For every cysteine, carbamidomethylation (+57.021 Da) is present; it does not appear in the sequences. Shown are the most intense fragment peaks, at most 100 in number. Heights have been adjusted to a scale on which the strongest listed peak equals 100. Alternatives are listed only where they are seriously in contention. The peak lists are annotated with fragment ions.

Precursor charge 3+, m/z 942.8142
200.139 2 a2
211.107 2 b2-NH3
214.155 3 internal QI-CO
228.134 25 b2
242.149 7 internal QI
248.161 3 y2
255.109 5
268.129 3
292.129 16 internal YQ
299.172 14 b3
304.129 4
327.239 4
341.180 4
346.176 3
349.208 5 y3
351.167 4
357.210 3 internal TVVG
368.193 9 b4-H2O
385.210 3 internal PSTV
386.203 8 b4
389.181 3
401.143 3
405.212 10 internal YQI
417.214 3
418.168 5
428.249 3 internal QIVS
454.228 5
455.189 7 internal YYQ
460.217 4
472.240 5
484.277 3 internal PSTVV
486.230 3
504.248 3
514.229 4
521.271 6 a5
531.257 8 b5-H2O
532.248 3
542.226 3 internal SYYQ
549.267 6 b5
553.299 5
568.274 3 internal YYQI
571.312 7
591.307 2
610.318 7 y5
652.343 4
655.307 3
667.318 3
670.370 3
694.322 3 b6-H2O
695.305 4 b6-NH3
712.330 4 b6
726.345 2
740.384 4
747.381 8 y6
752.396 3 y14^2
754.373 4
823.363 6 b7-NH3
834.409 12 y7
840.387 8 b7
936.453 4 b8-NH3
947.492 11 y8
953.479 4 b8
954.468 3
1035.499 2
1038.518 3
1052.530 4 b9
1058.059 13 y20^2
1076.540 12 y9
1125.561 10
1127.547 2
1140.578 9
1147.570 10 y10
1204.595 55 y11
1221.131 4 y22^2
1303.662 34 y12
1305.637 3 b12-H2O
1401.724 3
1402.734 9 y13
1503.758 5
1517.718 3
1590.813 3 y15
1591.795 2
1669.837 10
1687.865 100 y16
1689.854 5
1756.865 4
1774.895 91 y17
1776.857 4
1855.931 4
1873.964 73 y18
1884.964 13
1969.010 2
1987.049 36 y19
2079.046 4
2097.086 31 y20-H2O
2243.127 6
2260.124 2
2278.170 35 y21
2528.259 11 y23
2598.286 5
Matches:
- LNASYYQIVSPSTVVGAEISHNFTTK	0.99
Modifications: none
Molecular formula: C127H196N32O41
Explained intensity: 78%
Observed mass: 2825.421 Da

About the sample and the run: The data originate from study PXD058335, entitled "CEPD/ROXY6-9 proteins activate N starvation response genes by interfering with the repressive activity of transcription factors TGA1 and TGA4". Organism(s): Arabidopsis thaliana. The sample: strain: Col-0; material: root; treatment: biotin 150 µM, 1 h; extract: streptavidin pull-down of biotinylated proteins. The proteins underwent trypsin digestion. For these measurements the instrument was Q Exactive HF. Multiply charged fragments may be listed at their singly charged m/z, since the data were charge-deconvoluted.